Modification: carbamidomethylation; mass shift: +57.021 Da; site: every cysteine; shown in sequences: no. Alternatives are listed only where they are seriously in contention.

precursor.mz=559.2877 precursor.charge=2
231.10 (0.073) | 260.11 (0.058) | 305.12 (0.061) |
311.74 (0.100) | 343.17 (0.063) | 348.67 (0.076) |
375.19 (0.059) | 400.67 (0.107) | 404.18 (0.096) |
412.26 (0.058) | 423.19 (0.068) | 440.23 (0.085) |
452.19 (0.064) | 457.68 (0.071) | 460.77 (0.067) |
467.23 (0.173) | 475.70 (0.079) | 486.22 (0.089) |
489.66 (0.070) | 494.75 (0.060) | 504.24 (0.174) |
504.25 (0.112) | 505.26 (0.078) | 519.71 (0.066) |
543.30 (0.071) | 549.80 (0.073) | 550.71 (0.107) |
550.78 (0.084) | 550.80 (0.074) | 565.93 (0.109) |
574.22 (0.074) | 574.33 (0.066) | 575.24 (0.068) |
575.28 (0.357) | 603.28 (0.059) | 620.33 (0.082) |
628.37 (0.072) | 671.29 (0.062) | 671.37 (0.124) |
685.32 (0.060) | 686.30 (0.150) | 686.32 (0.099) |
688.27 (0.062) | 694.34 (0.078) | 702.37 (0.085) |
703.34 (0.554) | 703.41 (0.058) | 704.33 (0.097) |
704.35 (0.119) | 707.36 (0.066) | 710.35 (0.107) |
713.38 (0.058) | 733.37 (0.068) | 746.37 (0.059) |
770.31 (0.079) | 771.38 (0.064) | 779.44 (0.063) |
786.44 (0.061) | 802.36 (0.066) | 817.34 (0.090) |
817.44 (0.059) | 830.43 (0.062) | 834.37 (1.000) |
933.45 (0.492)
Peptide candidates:
  ALVMQAENNK (0.99)
PTMs: none
Chemical formula: C46H80N14O16S
Intensity explained: 46%
Cleavages seen: 5 of 9
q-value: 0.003
From protein: Adenylosuccinate lyase (NEF87_003996, A0ABY6HW12)
Location: 135-144
Protein's organism: Candidatus Lokiarchaeum
Assignments: 834.37 [y7] | 703.34 [y6] | 933.45 [y8] | 575.28 [y5] | 467.23 [y8++] | 686.30 [y6-NH3] | 504.25 [y4] | 817.34 [y7-NH3] | 486.22 [y4-H2O] | 550.78 [parent-NH3++] | 543.30 [b5] | 343.17 [y6-H2O++] | 685.32 [y6-H2O] | 260.11 [MQ internal]

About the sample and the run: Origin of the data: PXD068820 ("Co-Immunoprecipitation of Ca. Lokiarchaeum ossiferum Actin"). Derived from Candidatus Lokiarchaeum ossiferum. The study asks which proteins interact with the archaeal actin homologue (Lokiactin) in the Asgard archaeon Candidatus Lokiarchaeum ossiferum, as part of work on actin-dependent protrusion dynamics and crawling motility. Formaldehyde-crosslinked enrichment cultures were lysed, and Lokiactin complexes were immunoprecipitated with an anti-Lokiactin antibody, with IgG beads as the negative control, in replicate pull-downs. Sample details: material: formaldehyde-crosslinked cell lysate; treatment: IgG beads (control); extract: immunoprecipitation, on-bead digest. Proteins were cut into peptides with trypsin. Run on timsTOF HT.